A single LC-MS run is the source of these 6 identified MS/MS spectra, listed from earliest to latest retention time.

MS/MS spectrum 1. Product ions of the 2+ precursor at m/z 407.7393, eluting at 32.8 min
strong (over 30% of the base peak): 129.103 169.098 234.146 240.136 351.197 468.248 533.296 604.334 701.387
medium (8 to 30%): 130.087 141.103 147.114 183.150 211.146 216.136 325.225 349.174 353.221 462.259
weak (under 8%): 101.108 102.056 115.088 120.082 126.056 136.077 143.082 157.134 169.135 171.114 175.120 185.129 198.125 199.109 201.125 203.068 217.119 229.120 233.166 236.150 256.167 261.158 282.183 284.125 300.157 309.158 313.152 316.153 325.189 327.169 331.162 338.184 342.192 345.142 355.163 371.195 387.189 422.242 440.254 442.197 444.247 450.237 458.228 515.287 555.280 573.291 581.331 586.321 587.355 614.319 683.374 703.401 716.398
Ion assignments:
- 147.11: y1 +K
- 234.15: y2 +S
- 349.17: y3 +D
- 462.26: y4 +I
- 533.30: y5 +A
- 604.33: y6 +A
- 701.39: y7 +P
- 351.20: y7^2+
- 211.15: b2 +LP
- 282.18: b3 +A
- 353.22: b4 +A
- 581.33: b6 +ID
- 129.10: y1-18
- 130.09: y1-17
- 216.14: y2-18
- 217.12: y2-17
- 331.16: y3-18
- 444.25: y4-18
- 515.29: y5-18
- 586.32: y6-18
- 683.37: y7-18
- 342.19: y7-18^2+
- 183.15: a2
- 325.23: a4
- 115.09: internal AA-28
- 141.10: internal PA-28
- 143.08: internal AA
- 157.13: internal AI-28
- 169.10: internal PA
- 185.13: internal AI
- 201.13: internal ID-28
- 203.07: internal DS
- 229.12: internal ID
- 240.14: internal PAA
- 256.17: internal AAI
- 300.16: internal AID
- 316.15: internal IDS
- 371.20: internal AAID
- 387.19: internal AIDS
- 468.25: internal PAAID
- 555.28: internal PAAIDS
- 101.11: immonium K
Match: LPAAIDSK
Estimated confidence: 0.99
Chemical formula: C36H63N9O12
Mass error: +5.4 ppm
Order not shown by the fragments: none

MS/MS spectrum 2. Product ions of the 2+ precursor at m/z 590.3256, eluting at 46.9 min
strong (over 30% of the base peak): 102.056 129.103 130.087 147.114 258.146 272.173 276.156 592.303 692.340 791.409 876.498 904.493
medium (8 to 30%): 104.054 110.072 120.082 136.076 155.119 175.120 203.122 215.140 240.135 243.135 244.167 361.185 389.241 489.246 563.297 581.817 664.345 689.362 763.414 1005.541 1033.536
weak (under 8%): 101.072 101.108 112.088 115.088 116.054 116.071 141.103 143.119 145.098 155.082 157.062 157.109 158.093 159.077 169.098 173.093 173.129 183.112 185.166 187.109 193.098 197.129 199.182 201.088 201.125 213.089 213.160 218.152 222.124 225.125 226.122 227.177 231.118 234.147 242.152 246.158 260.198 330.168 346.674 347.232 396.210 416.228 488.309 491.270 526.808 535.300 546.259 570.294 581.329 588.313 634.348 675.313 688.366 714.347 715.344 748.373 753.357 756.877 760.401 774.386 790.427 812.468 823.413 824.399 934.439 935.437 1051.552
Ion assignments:
- 147.11: y1 +K
- 276.16: y2 +E
- 389.24: y3 +L
- 488.31: y4 +V
- 416.23: b4
- 563.30: b5 +F
- 692.34: b6 +E
- 346.67: b6^2+
- 791.41: b7 +V
- 396.21: b7^2+
- 904.49: b8 +L
- 1033.54: b9 +E
- 129.10: y1-18
- 130.09: y1-17
- 258.15: y2-18
- 675.31: b6-17
- 774.39: b7-17
- 535.30: a5
- 664.35: a6
- 763.41: a7
- 876.50: a8
- 1005.54: a9
- 581.82: p-17^2+
- 145.10: internal AT-28
- 155.08: internal AT-18
- 173.09: internal AT
- 185.17: internal VL-28
- 213.16: internal VL
- 215.14: internal LE-28
- 225.13: internal LE-18
- 243.14: internal LE
- 101.11: immonium K
- 102.06: immonium E
- 112.09: immonium R-17
- 120.08: immonium F
Match: RATSFEVLEK
Estimated confidence: 0.99
Chemical formula: C52H86N14O17
Mass error: +6.0 ppm
Order not shown by the fragments: R1-S4

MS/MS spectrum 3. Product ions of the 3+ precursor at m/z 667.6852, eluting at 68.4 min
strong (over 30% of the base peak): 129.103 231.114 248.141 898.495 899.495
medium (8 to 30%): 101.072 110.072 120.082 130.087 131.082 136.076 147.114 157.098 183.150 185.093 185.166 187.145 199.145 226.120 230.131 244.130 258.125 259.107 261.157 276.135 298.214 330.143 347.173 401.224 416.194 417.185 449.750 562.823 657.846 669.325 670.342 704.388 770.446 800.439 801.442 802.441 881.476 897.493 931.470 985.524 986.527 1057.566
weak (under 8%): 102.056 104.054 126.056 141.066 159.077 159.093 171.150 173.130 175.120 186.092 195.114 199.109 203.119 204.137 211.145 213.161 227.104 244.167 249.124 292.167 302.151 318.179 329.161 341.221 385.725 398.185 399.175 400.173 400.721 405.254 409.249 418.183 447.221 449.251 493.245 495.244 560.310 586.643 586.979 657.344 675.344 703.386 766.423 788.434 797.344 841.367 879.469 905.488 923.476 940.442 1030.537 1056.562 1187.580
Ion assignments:
- 147.11: y1 +K
- 204.14: y2 +G
- 318.18: y3 +N
- 447.22: y4 +E
- 560.31: y5 +I
- 770.45: y7 +PI
- 385.73: y7^2+
- 766.42: y13^2+
- 879.47: y15^2+ +PE
- 586.64: y15^3+
- 157.10: b2 +GV
- 244.13: b3 +S
- 940.44: b9
- 130.09: y1-17
- 226.12: b3-18
- 129.10: a2
- 405.25: internal LYK
- 101.07: immonium Q
- 102.06: immonium E
- 136.08: immonium Y
- 586.98: y15^3+ iso1
Match: GVSPENQDLYKPIIENGK
Estimated confidence: 0.99
Chemical formula: C88H141N23O30
Mass error: +6.1 ppm
Order not shown by the fragments: G1-V2, P4-E5, N6-L9, Y10-K11, P12-I13

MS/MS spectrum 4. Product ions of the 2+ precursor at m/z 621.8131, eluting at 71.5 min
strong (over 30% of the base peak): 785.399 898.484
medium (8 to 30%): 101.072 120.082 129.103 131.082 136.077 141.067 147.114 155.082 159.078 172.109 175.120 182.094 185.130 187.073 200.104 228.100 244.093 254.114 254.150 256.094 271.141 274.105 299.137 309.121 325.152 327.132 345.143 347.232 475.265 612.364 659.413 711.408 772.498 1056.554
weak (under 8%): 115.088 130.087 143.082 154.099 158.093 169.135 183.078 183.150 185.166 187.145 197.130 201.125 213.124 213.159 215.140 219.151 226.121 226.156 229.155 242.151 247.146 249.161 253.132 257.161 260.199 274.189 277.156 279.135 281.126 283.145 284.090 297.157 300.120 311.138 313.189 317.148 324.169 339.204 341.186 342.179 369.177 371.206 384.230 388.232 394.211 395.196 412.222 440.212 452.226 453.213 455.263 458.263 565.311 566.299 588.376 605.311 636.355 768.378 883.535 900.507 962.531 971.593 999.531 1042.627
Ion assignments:
- 175.12: y1 +R
- 274.19: y2 +V
- 388.23: y3 +N
- 475.27: y4 +S
- 785.40: y6 +YF
- 898.48: y7 +L
- 999.53: y8 +T
- 1056.55: y9 +G
- 187.07: b2 +AD
- 244.09: b3 +G
- 345.14: b4 +T
- 158.09: y1-17
- 257.16: y2-17
- 371.21: y3-17
- 605.31: y5-17
- 768.38: y6-17
- 327.13: b4-18
- 440.21: b5-18
- 159.08: a2
- 317.15: a4
- 256.09: internal DGT-18
- 274.11: internal DGT
- 120.08: immonium F
- 136.08: immonium Y
Match: ADGTLYFSNVR
Estimated confidence: 0.99
Chemical formula: C55H83N15O18
Mass error: +6.1 ppm
Order not shown by the fragments: A1-D2, Y6-F7

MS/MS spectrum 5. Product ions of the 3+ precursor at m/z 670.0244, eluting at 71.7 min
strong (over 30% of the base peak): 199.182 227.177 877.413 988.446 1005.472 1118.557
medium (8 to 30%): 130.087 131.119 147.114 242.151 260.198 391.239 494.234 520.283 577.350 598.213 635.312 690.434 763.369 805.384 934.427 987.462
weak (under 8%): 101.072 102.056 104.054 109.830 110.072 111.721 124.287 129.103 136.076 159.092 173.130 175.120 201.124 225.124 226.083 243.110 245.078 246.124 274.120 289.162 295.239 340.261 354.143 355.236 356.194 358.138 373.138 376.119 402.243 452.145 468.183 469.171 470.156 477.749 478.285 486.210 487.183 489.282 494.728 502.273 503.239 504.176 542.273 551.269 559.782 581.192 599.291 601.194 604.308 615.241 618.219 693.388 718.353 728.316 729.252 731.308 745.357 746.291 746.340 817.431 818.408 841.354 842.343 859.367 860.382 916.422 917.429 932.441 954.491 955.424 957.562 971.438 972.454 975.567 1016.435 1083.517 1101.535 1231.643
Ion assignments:
- 175.12: y1 +R
- 289.16: y2 +N
- 402.24: y3 +L
- 489.28: y4 +S
- 604.31: y5 +D
- 718.35: y6 +N
- 805.38: y7 +S
- 934.43: y8 +E
- 478.29: b5
- 577.35: b6 +V
- 690.43: b7 +I
- 975.57: b10 +PST
- 916.42: y8-18
- 957.56: b10-18
- 129.10: a2
- 102.06: immonium E
- 110.07: immonium H
- 917.43: y8-18 iso1
Match: VGAIHVIPSTVESNDSLNR
Estimated confidence: 0.90
Chemical formula: C85H142N26O30
Mass error: +6.4 ppm
Order not shown by the fragments: V1-H5, P8-T10

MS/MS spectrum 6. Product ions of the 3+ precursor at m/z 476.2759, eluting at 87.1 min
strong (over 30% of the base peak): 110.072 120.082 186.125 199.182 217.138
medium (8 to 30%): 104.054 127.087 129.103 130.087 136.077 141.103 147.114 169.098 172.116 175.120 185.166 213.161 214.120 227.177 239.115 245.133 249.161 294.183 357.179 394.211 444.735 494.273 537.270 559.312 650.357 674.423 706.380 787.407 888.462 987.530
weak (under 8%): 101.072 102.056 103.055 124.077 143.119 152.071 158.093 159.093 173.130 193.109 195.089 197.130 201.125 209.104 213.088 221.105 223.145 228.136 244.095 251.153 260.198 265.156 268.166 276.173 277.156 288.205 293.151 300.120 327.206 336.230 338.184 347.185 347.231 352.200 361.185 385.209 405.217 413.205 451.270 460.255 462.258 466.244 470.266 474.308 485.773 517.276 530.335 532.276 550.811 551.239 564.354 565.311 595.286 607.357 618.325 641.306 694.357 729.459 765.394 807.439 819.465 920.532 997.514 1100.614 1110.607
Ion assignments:
- 147.11: y1 +K
- 294.18: y2 +F
- 537.27: y4 +NE
- 650.36: y5 +L
- 787.41: y6 +H
- 394.21: y6^2+
- 888.46: y7 +T
- 444.74: y7^2+
- 987.53: y8 +V
- 494.27: y8^2+
- 1100.61: y9 +L
- 550.81: y9^2+
- 607.36: y10^2+ +L
- 214.12: b2 +NV
- 327.21: b3 +L
- 129.10: y1-18
- 130.09: y1-17
- 276.17: y2-18
- 277.16: y2-17
- 405.22: y3-18
- 385.21: y6-18^2+
- 186.13: a2
- 173.13: internal VT-28
- 185.17: internal VL-28
- 199.18: internal LL-28
- 201.13: internal VT
- 213.16: internal VL
- 221.11: internal TH-18
- 227.18: internal LL
- 228.14: internal LN
- 239.12: internal TH
- 244.10: internal NE
- 251.15: internal HL
- 338.18: internal VTH
- 352.20: internal THL
- 357.18: internal LNE
- 451.27: internal LVTH
- 466.24: internal THLN
- 102.06: immonium E
- 110.07: immonium H
- 120.08: immonium F
Match: NVLLVTHLNEFK
Estimated confidence: 0.99
Chemical formula: C66H107N17O18
Mass error: +5.5 ppm
Order not shown by the fragments: N1-V2, N9-E10
Likely co-fragmented peptide: MLFPDSLK [z=2] - b2 245.13, y2 260.20, y3 347.23, y4 462.26, y5 559.31, y6 706.38, y7 819.47

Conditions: Species of origin: Candida albicans. Experimental condition: material: isolated mitochondria; extract: FASP trypsin digest. Proteolysis: trypsin. Instrument: LTQ Orbitrap Elite, HCD.